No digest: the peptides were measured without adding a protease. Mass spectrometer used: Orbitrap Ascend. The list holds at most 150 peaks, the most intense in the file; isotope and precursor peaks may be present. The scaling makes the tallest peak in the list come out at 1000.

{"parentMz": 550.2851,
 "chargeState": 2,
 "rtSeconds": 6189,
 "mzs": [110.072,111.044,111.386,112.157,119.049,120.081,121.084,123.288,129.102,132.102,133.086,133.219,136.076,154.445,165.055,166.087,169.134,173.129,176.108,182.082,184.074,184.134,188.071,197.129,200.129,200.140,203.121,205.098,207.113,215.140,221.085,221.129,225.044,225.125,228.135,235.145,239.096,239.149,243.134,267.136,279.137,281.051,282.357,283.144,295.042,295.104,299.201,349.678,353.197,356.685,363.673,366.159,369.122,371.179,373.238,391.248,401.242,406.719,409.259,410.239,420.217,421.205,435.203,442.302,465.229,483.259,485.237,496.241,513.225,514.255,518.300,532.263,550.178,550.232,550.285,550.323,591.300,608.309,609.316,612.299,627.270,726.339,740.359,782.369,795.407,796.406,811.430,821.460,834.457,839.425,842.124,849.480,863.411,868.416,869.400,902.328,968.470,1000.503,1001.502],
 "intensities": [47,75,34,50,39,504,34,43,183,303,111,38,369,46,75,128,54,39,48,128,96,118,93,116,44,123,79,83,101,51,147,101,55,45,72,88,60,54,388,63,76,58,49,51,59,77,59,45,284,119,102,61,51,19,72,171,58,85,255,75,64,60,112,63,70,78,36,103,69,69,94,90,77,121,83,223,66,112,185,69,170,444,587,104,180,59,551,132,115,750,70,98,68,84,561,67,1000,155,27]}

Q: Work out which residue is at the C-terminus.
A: L/I (leucine or isoleucine).

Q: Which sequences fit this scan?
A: VPMHFNLEL [0.99]

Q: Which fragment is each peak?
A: 110.072 = immonium H, 120.081 = immonium F, 121.084 = immonium F 13C, 132.102 = y1, 169.134 = a2, 197.129 = b2, 243.134 = y2-H2O, 363.673 = b6++, 366.159 = internal PMH, 420.217 = b7++, 465.229 = b4, 550.285 = precursor++, 612.299 = b5, 627.270 = internal PMHFN, 726.339 = b6, 740.359 = internal PMHFNL, 811.430 = a7, 839.425 = b7, 968.470 = b8, 1000.503 = y8, 1001.502 = y8 13C

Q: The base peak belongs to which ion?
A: The identity of the m/z 968.470 peak is b8: the first 8 residues (VPMHFNLE), charge 1+.